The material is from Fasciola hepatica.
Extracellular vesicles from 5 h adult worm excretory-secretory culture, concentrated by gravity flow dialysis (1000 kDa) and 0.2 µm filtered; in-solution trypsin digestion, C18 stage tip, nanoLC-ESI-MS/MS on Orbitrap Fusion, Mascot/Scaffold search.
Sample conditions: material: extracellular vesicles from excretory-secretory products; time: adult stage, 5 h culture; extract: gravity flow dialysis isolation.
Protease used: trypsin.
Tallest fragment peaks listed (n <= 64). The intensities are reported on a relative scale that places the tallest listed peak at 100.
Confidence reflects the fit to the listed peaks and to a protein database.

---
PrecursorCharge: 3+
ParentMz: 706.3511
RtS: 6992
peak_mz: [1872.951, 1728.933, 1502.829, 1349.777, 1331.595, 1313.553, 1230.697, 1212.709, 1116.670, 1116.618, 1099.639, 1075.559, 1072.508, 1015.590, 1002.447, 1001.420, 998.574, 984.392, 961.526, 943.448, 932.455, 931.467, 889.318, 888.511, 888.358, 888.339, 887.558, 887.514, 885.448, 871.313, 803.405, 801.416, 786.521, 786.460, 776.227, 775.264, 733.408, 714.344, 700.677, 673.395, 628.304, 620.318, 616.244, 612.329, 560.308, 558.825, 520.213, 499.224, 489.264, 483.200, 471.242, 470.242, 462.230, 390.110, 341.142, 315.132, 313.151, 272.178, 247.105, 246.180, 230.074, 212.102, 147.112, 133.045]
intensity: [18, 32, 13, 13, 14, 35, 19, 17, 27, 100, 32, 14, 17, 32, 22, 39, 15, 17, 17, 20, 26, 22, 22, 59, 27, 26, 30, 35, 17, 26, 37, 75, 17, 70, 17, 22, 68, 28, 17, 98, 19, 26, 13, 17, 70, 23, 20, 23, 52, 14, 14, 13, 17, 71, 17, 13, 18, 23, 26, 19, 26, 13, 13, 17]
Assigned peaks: 147.112 y1 +K, 246.180 y2 +V, 489.264 y4 +NE, 560.308 y5 +A, 673.395 y6 +L, 786.460 y7 +L, 887.514 y8 +T, 1015.590 y9 +Q, 1116.618 y10 +T, 558.825 y10 2+, 1502.829 y13 +C[Carbamidomethyl]LI, 230.074 b2 +DN, 390.110 b3 +C[Carbamidomethyl], 775.264 b6 +PQC[Carbamidomethyl], 888.339 b7 +L, 1001.420 b8 +I, 1331.595 b11 +TQT, 871.313 b7-NH3, 984.392 b8-NH3, 1313.553 b11-H2O, 700.677 parent-NH3 3+, 315.132 int. ANE
Potential peptides:
1. DNC[Carbamidomethyl]PQC[Carbamidomethyl]LITQTLLANEVK	secure
Modified residues: carbamidomethylation on C3 and carbamidomethylation on C6 | Formula: C88H149N25O31S2 | Share of listed intensity explained: 45% | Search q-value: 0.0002 | Source protein: Uncharacterized protein (D915_008997, A0A4E0RGI9) | Residues: 43-60 | Measured neutral mass: 2116.031 Da